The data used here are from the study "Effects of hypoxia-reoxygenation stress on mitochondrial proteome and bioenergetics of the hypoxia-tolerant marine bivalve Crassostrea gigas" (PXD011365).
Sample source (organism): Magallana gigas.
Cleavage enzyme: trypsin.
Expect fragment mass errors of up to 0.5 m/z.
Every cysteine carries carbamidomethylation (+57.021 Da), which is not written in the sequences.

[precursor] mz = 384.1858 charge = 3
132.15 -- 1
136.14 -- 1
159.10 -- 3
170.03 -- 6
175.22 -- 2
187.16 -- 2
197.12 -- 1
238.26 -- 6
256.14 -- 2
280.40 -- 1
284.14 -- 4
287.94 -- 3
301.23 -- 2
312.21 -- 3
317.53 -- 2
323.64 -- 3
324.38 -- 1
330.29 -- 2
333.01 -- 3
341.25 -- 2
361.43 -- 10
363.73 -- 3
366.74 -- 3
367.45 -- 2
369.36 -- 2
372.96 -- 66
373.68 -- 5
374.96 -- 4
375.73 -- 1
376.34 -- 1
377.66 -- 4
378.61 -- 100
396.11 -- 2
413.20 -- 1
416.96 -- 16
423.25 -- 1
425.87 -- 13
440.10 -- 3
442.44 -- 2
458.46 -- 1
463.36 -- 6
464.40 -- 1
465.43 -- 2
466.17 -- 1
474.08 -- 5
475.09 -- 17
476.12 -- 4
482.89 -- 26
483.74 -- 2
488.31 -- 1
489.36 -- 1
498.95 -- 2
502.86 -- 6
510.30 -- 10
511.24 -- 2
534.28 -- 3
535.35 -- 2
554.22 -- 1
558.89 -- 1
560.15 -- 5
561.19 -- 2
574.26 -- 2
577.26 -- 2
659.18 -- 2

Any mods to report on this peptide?
No, none.

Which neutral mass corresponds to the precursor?
1149.536 Da [(m/z − 1.00728) × 3].

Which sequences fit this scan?
* WNEFVYHR (confident)

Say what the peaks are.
{"301.23": "b2", "312.21": "y2", "361.43": "y5++", "378.61": "parent-H2O+++", "416.96": "y6-H2O++", "425.87": "y6++", "475.09": "y3", "476.12": "y3 isotope", "482.89": "y7++"}

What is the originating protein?
Fibropellin-1 (A0A8W8JHD7), residues 2662 to 2669; the same sequence is also encoded elsewhere (other genes: 1).

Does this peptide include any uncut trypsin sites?
None present.

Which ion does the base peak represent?
At m/z 378.61: parent-H2O+++, corresponding to the whole peptide after loss of water.

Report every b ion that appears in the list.
b2.